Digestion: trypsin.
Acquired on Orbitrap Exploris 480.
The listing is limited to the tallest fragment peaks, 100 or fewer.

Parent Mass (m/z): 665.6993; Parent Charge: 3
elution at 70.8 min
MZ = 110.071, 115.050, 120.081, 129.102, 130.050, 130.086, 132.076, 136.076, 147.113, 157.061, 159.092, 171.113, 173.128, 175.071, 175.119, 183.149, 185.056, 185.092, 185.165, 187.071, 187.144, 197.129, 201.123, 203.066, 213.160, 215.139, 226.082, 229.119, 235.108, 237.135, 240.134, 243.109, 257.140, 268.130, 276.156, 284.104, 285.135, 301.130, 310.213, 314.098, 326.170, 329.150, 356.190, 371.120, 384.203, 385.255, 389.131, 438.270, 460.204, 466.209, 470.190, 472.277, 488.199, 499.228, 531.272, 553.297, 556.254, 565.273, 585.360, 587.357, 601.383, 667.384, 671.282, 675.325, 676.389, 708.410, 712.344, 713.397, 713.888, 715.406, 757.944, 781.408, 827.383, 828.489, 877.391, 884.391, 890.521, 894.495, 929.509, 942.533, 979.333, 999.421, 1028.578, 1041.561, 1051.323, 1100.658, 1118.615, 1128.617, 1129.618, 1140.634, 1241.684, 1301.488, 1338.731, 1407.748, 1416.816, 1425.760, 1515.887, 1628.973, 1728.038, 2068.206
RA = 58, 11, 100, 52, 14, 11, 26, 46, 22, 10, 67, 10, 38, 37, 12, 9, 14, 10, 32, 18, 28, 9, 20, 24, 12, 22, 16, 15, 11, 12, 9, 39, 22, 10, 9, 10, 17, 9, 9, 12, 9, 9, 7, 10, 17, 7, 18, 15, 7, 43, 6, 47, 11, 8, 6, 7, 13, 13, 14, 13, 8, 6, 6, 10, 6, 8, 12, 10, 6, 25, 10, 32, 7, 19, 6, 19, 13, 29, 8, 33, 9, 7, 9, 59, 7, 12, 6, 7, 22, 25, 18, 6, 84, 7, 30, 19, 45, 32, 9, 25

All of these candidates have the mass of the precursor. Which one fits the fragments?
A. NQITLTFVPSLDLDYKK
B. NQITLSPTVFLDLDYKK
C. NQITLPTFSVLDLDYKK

B
Matched b and y ions: 9 for A, 12 for B and 10 for C.

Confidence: high, 99%
Peak assignments:
immonium F	120.081
y11	1338.731
y8	1041.561
y1-H2O	129.102
immonium Y	136.076
b2	243.109
y6	781.408
y7	894.495
y9	1140.634
y1	147.113
y12	1425.760
y10	1241.684
b2-NH3	226.082
y3	438.270
y1-NH3	130.086
b3	356.190
y4	553.297
y12-H2O	1407.748